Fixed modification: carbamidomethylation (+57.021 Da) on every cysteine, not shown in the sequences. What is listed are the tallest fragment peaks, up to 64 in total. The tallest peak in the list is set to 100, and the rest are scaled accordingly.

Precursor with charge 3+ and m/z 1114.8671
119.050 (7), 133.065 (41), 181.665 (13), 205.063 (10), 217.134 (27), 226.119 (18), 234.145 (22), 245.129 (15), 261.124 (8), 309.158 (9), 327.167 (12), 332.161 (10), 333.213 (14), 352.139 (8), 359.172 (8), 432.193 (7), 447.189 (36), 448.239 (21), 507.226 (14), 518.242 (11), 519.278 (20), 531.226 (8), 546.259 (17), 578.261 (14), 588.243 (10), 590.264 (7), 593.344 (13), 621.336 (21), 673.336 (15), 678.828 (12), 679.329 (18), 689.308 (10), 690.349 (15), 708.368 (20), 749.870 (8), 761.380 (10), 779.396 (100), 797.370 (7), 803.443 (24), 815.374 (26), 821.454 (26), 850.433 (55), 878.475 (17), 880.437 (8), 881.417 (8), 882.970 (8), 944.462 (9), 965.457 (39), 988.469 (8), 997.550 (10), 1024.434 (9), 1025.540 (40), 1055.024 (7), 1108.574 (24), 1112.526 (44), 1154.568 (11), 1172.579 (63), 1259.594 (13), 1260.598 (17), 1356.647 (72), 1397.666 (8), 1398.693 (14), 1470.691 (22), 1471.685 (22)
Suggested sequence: LDGVVHSIGFM[Oxidation]PQTGM[Oxidation]GINPFFDAPYADVSK (99%)
Modifications: oxidation on M11 and oxidation on M16
Elemental formula: C151H224N36O46S2
Theoretical neutral mass: 3341.5737 Da
Mass error: +1.7 ppm
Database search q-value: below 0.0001
Protein match: Enoyl-[acyl-carrier-protein] reductase [NADH] (inhA, P9WGR1)
Residues: 88-118
Measured neutral mass: 3341.579 Da
Order not shown by the fragments: L1-H6, P12-T14, G15-I18, P25-Y26, S30-K31
Fragment ions: 234.145: y2, 333.213: y3, 448.239: y4, 519.278: y5, 779.396: y7, 850.433: y8, 965.457: y9, 1112.526: y10, 1259.594: y11, 1356.647: y12, 678.828: y12^2+, 1470.691: y13, 621.336: b6, 708.368: b7, 821.454: b8, 878.475: b9, 1025.540: b10, 1172.579: b11, 749.870: b14^2+, 761.380: y7-H2O, 803.443: b8-H2O, 1108.574: b11-CH4SO, 1154.568: b11-H2O, 593.344: a6, 997.550: a10, 205.063: int(GM[Oxidation]), 217.134: int(PF-CO), 226.119: int(PQ), 245.129: int(PF), 261.124: int(PY), 309.158: int(PQT-H2O), 327.167: int(PQT), 332.161: int(APY), 359.172: int(NPF), 432.193: int(M[Oxidation]GIN), 447.189: int(DAPY), 507.226: int(PFFD), 531.226: int(PQTGM[Oxidation]), 546.259: int(PYADV), 578.261: int(PFFDA), 588.243: int(PQTGM[Oxidation]G), 679.329: y12^2+ 13C, 1260.598: y11 13C, 1471.685: y13 13C

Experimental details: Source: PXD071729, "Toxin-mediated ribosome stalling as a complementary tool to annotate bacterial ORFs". Origin (species): Mycobacterium tuberculosis H37Rv. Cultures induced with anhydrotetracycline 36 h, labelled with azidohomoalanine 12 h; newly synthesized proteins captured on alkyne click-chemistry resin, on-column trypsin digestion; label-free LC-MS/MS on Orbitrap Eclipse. Protease: trypsin. MS instrument: Orbitrap Eclipse.